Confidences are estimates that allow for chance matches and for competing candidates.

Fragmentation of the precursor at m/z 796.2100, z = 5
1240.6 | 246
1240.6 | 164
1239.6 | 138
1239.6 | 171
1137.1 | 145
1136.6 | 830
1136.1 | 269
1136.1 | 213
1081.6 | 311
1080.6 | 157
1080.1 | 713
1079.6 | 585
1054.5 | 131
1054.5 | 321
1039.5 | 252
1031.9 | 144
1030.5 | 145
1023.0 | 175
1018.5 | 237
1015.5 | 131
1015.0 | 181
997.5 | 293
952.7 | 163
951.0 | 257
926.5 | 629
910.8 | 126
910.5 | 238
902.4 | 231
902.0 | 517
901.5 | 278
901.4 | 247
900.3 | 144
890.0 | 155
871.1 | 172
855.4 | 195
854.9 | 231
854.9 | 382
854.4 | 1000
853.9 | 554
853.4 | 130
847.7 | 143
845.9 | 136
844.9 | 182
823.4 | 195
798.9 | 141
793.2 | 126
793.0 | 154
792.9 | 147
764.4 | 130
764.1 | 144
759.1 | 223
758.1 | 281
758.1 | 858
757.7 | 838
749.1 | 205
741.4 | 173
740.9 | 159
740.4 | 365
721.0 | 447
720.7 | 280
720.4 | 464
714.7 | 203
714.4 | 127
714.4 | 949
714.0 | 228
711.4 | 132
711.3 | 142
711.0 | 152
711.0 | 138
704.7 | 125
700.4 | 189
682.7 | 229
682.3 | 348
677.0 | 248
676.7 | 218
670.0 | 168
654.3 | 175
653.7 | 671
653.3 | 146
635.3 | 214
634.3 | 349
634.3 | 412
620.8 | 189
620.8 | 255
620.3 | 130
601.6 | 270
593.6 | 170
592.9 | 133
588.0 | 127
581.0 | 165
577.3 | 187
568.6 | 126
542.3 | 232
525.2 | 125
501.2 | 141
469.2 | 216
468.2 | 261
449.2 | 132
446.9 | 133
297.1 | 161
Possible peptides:
1. MRSSEVFHSRLAMLGVVGSLIPELQGQGAWYTLSEK: high
Modified residues: none
Molecular formula: C177H282N48O52S2
Calculated monoisotopic mass: 3976.0339 Da
Bonds covered: 12 of 35
Observed mass: 3976.014 Da
Matched peaks:
577.3: y5
740.4: y6
926.5: y7
997.5: y8
1054.5: y9
1239.6: y11
853.9: y15++
823.4: b14++
902.0: b16++
653.7: b18+++
1023.0: b19++
1079.6: b20++
720.4: b20+++
1136.6: b21++
758.1: b21+++
792.9: precursor-H2O^5

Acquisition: The sample comes from Euglena gracilis. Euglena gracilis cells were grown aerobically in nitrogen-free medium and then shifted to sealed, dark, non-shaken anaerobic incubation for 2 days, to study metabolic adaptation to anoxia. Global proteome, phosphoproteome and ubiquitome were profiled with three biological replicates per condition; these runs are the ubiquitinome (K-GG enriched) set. The sample: strain: NIES-48; material: cells; treatment: aerobic; medium: nitrogen-free modified Cramer-Myers medium pH 3.5; extract: K-epsilon-GG ubiquitin remnant peptide enrichment; method: timsTOF HT, 60 min gradient, DDA. Proteins were subjected to digestion with trypsin. MS2 resolution: low (0.5 m/z tolerance).